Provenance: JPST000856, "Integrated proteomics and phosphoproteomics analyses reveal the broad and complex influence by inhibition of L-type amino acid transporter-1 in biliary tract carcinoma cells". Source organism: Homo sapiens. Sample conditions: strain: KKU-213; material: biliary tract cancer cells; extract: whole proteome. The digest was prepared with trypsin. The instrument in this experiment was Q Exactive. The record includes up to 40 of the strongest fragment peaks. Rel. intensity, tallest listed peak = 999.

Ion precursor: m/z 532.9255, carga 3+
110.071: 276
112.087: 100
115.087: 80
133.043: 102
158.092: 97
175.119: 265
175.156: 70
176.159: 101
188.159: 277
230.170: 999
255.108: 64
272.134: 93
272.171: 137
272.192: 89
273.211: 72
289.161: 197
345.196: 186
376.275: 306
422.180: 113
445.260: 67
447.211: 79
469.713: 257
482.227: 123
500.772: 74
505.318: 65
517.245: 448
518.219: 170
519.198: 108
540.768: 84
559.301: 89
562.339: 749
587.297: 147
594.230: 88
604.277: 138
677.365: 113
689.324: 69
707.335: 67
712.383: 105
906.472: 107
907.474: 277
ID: [TMT6plex]-DGDSC[Carbamidomethyl]RN[Deamidated]GEK[TMT6plex]
Reliability: 99%
Mods: a TMT 6/10/11-plex tag on the N-terminus, carbamidomethylation on C5, deamidation on N7 and a TMT 6/10/11-plex tag on K10; Formula: C57[13C]8H107N17[15N]2O25S; Monoisotopic mass: 1595.7615 Da; Precursor error: -4.3 ppm; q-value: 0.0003; Source protein: PHD finger protein 3 (PHF3, Q92576); Location: 1669-1678; Protein's organism: Homo sapiens; Neutral mass: 1595.755 Da; Stretches of unproven order: G2-D3, C5-R6
Explained peaks:
110.071: 276 = ?
112.087: 100 = R-NH3 immonium
115.087: 80 = ?
133.043: 102 = C(cam) immonium
158.092: 97 = ?
175.119: 265 = ?
175.156: 70 = ?
176.159: 101 = ?
188.159: 277 = ?
230.170: 999 = whole tag
255.108: 64 = ?
272.134: 93 = ?
272.171: 137 = ?
272.192: 89 = ?
273.211: 72 = ?
289.161: 197 = ?
345.196: 186 = b1
376.275: 306 = y1
422.180: 113 = ?
445.260: 67 = ?
447.211: 79 = ?
469.713: 257 = ?
482.227: 123 = ?
500.772: 74 = ?
505.318: 65 = y2
517.245: 448 = b3
518.219: 170 = b7²⁺
519.198: 108 = DSC[Carbamidomethyl]R internal
540.768: 84 = y7²⁺
559.301: 89 = ?
562.339: 749 = y3
587.297: 147 = ?
594.230: 88 = ?
604.277: 138 = b4
677.365: 113 = y4
689.324: 69 = ?
707.335: 67 = ?
712.383: 105 = ?
906.472: 107 = ?
907.474: 277 = ?